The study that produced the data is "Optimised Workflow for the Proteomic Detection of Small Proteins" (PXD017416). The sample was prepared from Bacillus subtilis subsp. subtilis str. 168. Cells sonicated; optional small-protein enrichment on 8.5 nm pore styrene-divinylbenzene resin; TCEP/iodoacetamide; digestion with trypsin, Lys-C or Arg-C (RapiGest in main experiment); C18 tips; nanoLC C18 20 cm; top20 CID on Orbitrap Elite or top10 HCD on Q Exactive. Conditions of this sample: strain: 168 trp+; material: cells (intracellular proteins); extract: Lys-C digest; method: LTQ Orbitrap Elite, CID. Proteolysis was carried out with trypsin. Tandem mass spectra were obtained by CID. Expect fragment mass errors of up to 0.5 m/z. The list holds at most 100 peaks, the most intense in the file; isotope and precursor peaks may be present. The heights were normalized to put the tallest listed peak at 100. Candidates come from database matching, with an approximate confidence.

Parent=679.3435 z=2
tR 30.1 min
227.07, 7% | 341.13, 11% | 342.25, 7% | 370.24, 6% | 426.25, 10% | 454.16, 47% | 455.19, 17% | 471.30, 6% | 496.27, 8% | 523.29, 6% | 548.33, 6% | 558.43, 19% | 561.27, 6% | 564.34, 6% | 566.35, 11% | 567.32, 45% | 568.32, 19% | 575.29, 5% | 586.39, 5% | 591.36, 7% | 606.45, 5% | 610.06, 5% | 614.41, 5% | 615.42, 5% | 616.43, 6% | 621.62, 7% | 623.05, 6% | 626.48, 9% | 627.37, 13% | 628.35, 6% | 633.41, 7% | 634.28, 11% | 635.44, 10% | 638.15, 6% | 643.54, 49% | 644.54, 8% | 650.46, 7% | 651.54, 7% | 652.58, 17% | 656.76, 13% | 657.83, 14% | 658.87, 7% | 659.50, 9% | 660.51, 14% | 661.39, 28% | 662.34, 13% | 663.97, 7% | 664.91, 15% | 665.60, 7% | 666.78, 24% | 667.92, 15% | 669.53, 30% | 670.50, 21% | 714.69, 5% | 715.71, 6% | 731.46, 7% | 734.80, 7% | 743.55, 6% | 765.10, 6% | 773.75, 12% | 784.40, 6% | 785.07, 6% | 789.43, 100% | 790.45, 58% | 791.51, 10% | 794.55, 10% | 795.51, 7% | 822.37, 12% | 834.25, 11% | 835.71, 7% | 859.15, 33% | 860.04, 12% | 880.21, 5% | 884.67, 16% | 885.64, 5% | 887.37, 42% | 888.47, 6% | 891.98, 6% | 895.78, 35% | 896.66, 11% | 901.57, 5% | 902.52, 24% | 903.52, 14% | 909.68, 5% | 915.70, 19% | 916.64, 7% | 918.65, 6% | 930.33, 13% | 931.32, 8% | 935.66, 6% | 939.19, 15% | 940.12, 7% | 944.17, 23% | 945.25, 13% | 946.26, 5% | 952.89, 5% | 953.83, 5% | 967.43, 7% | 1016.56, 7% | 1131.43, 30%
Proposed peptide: LLDEPTNAIDEK, almost certain
Modifications: none | Chemical formula: C58H96N14O23 | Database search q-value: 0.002 | From protein: Uncharacterized ABC transporter ATP-binding protein YybJ (yybJ, P37494) | Protein's organism: Bacillus subtilis | Observed mass: 1356.672 Da | Cleavage: one end was not made by the enzyme
Fragment ions:
575.29 y5+
790.45 y7+
887.37 y8+
1016.56 y9+
1131.43 y10+
566.35 y10++
227.07 b2+
471.30 b4+
669.53 b6+
967.43 b9+
791.51 y7+ isotope
888.47 y8+ isotope